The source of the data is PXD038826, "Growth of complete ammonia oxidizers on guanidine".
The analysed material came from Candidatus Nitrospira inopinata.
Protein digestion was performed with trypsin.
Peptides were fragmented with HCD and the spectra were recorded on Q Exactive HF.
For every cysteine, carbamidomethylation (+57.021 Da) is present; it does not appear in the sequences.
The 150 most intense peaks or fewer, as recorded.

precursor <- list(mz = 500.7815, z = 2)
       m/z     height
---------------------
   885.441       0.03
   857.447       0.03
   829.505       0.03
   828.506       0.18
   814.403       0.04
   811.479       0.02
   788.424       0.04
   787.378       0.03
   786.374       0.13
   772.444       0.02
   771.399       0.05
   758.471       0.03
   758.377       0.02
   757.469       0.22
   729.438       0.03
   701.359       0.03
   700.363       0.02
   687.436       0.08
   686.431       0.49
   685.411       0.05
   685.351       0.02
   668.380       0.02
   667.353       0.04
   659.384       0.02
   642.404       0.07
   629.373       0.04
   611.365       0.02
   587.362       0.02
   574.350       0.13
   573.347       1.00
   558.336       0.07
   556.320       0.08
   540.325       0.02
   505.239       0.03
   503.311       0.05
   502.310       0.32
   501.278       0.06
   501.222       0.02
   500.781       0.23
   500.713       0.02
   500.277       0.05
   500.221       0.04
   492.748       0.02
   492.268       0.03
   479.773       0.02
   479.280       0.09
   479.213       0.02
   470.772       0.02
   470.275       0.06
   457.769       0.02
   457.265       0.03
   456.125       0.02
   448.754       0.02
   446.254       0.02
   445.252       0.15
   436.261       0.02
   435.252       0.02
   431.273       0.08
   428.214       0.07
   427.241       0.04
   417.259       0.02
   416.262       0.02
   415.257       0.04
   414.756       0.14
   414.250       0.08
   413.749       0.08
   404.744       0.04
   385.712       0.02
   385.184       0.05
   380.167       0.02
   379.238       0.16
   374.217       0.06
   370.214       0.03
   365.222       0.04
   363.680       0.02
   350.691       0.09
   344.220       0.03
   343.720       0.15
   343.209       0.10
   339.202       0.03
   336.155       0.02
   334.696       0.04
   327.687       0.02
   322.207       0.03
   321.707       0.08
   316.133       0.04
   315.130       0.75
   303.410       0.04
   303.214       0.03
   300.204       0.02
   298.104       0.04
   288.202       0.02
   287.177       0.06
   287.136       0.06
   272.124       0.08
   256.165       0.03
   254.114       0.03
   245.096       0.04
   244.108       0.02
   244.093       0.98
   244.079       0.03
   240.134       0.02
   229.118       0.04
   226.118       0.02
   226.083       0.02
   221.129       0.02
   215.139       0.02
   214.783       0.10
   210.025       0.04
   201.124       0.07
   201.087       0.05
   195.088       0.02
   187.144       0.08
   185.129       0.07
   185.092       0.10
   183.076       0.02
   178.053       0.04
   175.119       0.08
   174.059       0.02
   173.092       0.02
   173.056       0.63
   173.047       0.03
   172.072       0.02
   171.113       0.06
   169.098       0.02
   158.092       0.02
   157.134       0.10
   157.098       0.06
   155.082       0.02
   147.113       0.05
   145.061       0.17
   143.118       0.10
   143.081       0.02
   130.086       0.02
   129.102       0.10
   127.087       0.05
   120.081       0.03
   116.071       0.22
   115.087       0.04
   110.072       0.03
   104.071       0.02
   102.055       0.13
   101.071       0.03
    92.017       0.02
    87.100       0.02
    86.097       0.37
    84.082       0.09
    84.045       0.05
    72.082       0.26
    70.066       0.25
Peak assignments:
| m/z | ion |
|---|---|
| 84.05 | Imm-E-H2O |
| 84.08 | Imm-K-NH3 |
| 86.10 | Imm-L/I |
| 87.10 | Imm-L/I isotope |
| 101.07 | Imm-Q |
| 102.06 | Imm-E |
| 115.09 | int(AA-CO) |
| 129.10 | y1-H2O |
| 130.09 | y1-NH3 |
| 143.08 | int(AA) |
| 145.06 | a1 |
| 147.11 | y1 |
| 157.13 | int(AI-CO) |
| 173.06 | b1 |
| 174.06 | b1 isotope |
| 185.13 | int(AI) |
| 226.08 | b2-H2O |
| 244.09 | b2 |
| 245.10 | b2 isotope |
| 256.17 | int(AAI) |
| 287.14 | a3 |
| 287.18 | y5++ |
| 303.21 | y2 |
| 315.13 | b3 |
| 316.13 | b3 isotope |
| 343.72 | y6++ |
| 344.22 | y6++ isotope |
| 379.24 | y7++ |
| 414.76 | y8++ |
| 415.26 | y8++ isotope |
| 427.24 | int(AAQR) |
| 428.21 | b4 |
| 431.27 | y3 |
| 492.27 | prec-NH3++ |
| 500.78 | prec++ |
| 501.28 | prec++ isotope |
| 556.32 | y5-NH3 |
| 573.35 | y5 |
| 574.35 | y5 isotope |
| 686.43 | y6 |
| 687.44 | y6 isotope |
| 757.47 | y7 |
| 758.47 | y7 isotope |
| 811.48 | y8-NH3 |
| 828.51 | y8 |
| 829.51 | y8 isotope |
Best hit: (carb)-EAAIAAQRK (90%)
Formula: C41H73N15O14
Theoretical neutral mass: 999.5461 Da
Error: +2.3 ppm
Intensity explained: 59%
Cleavages seen: 7 of 8
Measured neutral mass: 999.548 Da
Order taken from the database: none